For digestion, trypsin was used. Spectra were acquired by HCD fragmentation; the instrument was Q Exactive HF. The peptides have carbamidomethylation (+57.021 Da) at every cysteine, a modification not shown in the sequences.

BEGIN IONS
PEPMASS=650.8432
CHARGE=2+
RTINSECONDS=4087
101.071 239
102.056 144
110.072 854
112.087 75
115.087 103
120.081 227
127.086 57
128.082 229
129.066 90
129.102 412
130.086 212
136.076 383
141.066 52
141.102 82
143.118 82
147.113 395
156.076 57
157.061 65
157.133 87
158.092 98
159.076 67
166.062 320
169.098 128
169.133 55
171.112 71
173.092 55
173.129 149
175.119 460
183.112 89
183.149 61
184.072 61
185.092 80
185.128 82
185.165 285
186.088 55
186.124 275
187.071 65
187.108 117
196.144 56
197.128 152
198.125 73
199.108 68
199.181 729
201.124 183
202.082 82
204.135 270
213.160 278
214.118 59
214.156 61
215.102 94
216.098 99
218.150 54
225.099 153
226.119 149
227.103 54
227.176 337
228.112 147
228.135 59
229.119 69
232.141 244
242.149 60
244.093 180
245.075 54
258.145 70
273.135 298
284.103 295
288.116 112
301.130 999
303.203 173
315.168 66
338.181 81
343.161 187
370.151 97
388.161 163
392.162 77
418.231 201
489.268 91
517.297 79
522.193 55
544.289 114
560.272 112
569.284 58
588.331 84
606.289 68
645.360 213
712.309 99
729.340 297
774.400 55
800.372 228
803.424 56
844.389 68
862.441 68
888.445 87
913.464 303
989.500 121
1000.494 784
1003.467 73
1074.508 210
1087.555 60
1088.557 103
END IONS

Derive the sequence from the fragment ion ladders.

Precursor m/z 650.8432 at 2+ works out to 1299.672 Da neutral mass.

y ladder (C-terminus first), start = water + proton (19.018):
y1 147.113: +128.095 = K
y2 204.135: +57.022 = G
y3 303.203: +99.068 = V
y4 418.231: +115.028 = D
y5 517.297: +99.066 = V
y6 588.331: +71.034 = A
y7 645.360: +57.029 = G
y8 774.400: +129.040 = E
y9 888.445: +114.045 = N
y10 1003.467: +115.022 = D
y11 1074.508: +71.041 = A
Intact peptide (MH+) less the final y ion: 226.17 = a mass that would fit L/I + L/I

From these steps alone: (226.17 Da)ADNEGAVDVGK.

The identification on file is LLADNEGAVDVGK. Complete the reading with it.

226.17 Da is LL, whose residues add up to 226.168.
Calculated mass 1299.667 Da; observed 1299.672 Da.

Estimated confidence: 0.99
Ion assignments: 102.056 immonium E | 129.102 y1-H2O | 130.086 y1-NH3 | 147.113 y1 | 186.124 y2-H2O | 187.108 y2-NH3 | 199.181 a2 | 204.135 y2 | 227.176 b2 | 303.203 y3 | 418.231 y4 | 517.297 y5 | 588.331 y6 | 645.360 y7 | 774.400 y8 | 888.445 y9 | 1003.467 y10 | 1074.508 y11